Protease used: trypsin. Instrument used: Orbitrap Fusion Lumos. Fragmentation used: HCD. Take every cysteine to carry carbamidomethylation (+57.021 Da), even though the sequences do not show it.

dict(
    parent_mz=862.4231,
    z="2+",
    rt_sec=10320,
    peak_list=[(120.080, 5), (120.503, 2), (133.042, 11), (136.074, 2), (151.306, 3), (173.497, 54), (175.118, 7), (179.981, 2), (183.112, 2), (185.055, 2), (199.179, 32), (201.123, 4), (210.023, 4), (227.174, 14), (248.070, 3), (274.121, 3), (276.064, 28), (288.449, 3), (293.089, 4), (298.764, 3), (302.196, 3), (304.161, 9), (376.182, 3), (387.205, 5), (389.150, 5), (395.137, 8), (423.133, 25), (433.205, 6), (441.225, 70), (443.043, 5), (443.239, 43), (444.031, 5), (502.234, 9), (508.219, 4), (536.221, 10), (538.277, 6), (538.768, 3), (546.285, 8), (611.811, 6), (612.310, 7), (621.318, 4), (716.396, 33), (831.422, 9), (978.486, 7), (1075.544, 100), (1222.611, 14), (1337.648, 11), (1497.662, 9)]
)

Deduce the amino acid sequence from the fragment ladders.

The uncharged mass of the precursor at m/z 862.4231 (2+) is 1722.832 Da.

Reading from the C-terminal end, the y series starts at water plus a proton (19.018):
y1 175.118: +156.100 = R
y2 304.161: +129.043 = E
y3 433.205: +129.044 = E
y4 546.285: +113.080 = L/I
y6 716.396: +170.111 = perhaps A + V, or G + L/I (order unknown)
y7 831.422: +115.026 = D
y8 978.486: +147.064 = F
y9 1075.544: +97.058 = P
y10 1222.611: +147.067 = F
y11 1337.648: +115.037 = D
y12 1497.662: +160.014 = C(+57.02)
Delta mass, final y ion to intact peptide (MH+): 226.18 = a gap consistent with L/I + L/I

b series, reading in from the N-terminus, initial value a proton (1.007):
b2 227.174: +226.167 = a gap consistent with L/I + L/I
b3 387.205: +160.031 = C(+57.02)
b4 502.234: +115.029 = D

So far the sequence reads <gap 226.167>CDFPFD<gap 170.111>LEER, with masses in place of the unread parts. Mass does not tell L from I, so L stands for either.

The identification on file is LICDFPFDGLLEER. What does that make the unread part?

226.167 Da is LI, whose residues add up to 226.168.
170.111 Da is GL, whose residues add up to 170.106.
Peptide mass: 1722.829 Da (calculated).

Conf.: 0.99
Peak annotations: 120.08 -> imm(F); 133.04 -> imm(C(cam)); 175.12 -> y1; 199.18 -> a2; 227.17 -> b2; 248.07 -> int CD-CO; 274.12 -> int IC; 276.06 -> int CD; 304.16 -> y2; 387.21 -> b3; 389.15 -> int ICD; 423.13 -> int CDF; 433.21 -> y3; 502.23 -> b4; 536.22 -> int ICDF; 538.28 -> y9^2+; 546.29 -> y4; 611.81 -> y10^2+; 612.31 -> y10^2+ isotope; 716.40 -> y6; 831.42 -> y7; 978.49 -> y8; 1075.54 -> y9; 1222.61 -> y10; 1337.65 -> y11; 1497.66 -> y12